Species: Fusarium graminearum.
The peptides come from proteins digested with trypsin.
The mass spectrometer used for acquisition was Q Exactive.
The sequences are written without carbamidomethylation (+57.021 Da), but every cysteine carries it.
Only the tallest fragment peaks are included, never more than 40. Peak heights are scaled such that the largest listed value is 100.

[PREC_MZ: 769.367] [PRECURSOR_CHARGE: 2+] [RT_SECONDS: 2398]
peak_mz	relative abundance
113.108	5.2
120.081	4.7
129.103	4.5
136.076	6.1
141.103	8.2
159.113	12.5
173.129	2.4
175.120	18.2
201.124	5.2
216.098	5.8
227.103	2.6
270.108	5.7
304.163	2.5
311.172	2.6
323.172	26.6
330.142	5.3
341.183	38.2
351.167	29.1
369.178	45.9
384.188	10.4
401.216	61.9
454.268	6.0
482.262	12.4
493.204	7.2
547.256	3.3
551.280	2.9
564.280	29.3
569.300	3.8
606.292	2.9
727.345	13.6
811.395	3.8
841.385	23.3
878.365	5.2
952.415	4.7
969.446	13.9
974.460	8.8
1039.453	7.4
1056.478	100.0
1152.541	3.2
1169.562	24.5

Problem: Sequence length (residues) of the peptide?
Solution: 13 residues in total.

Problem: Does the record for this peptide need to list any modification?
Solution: Yes: cyclisation to pyroglutamate on the N-terminus.

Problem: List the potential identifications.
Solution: [Gln->pyro-Glu]-QASVISQNYYPER (confidence 99%)

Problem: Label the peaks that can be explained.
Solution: [(136.076, "immonium Y"), (173.129, "internal IS-28"), (175.120, "y1"), (201.124, "internal IS"), (216.098, "internal SQ"), (227.103, "internal PE"), (270.108, "b3"), (304.163, "y2"), (330.142, "internal SQN"), (341.183, "a4"), (351.167, "b4-18"), (369.178, "b4"), (384.188, "y3-17"), (401.216, "y3"), (454.268, "a5"), (482.262, "b5"), (493.204, "internal SQNY"), (547.256, "y4-17"), (551.280, "b6-18"), (564.280, "y4"), (569.300, "b6"), (727.345, "y5"), (811.395, "b8"), (841.385, "y6"), (952.415, "y7-17"), (969.446, "y7"), (974.460, "b9"), (1039.453, "y8-17"), (1056.478, "y8"), (1152.541, "y9-17"), (1169.562, "y9")]